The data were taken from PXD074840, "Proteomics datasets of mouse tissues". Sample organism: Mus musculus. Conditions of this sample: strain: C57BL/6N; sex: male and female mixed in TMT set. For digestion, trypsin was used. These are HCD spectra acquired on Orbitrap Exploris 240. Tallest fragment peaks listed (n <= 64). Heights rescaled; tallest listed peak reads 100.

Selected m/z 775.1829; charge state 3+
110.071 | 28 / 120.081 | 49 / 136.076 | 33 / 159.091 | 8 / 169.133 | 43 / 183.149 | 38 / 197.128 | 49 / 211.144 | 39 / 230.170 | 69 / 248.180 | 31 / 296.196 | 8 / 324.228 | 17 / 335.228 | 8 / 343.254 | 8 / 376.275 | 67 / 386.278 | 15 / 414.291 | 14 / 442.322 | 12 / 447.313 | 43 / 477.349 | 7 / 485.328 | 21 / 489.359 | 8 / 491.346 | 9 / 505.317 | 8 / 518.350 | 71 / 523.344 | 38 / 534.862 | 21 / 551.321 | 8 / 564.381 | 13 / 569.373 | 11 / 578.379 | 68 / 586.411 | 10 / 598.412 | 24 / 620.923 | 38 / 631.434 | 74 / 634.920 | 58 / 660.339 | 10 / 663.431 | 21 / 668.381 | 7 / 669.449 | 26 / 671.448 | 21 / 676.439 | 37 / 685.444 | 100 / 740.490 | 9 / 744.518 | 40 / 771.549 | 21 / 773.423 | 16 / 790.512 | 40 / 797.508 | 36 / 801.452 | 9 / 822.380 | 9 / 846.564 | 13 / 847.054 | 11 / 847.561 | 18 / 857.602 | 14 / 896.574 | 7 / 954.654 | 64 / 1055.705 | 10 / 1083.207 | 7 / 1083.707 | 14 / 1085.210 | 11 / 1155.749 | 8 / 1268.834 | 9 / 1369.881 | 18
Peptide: (tmt)-LAK(tmt)PLSSLTPLILAAK(tmt) (moderate); alternatively (tmt)-LAK(tmt)PLSSLTPLIIAAK(tmt) (very low)
These differ only by I and L, which have the same mass.
Marked peaks under the best match: 183.149: internal PL-CO; 211.144: internal PL; 230.170: whole tag; 324.228: internal PLI; 343.254: b1; 376.275: y1; 386.278: b3^2; 414.291: b2; 447.313: y2; 491.346: b5^2; 518.350: y3; 534.862: b6^2; 569.373: b7-H2O^2; 578.379: b7^2; 631.434: y4; 634.920: b8^2; 676.439: b9-H2O^2; 685.444: b9^2; 744.518: y5; 771.549: b3; 790.512: b11^2; 847.054: b12^2; 847.561: b12^2+i; 857.602: y6; 954.654: y7; 1055.705: y8; 1155.749: b7; 1268.834: b8; 1369.881: b9